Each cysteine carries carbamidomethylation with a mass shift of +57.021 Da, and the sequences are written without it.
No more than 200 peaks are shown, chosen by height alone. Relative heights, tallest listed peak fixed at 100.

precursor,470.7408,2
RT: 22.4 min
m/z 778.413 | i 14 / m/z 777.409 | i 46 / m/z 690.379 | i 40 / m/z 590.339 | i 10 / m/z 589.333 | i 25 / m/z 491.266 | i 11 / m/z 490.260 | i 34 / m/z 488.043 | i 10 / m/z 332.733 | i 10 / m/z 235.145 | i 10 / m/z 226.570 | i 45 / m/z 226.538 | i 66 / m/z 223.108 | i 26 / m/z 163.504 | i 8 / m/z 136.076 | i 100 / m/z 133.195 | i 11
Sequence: YSTVSVER [0.99]
Modified residues: none | Formula: C40H65N11O15 | Calculated monoisotopic mass: 939.4662 Da | Intensity explained: 66% | Backbone bonds with an ion: 4 of 7 | Protein's organism: Fervidobacterium pennivorans
Fragment matches: 136.076 = imm(Y); 223.108 = a2; 490.260 = y4; 491.266 = y4 13C; 589.333 = y5; 590.339 = y5 13C; 690.379 = y6; 777.409 = y7; 778.413 = y7 13C

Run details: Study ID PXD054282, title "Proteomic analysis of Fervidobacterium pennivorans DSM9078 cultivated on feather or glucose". Taxon: Fervidobacterium pennivorans DSM 9078. Sample details: strain: DSM 9078; genome: CP003260. Digested with trypsin. The mass spectrometer used for acquisition was Orbitrap Exploris 480.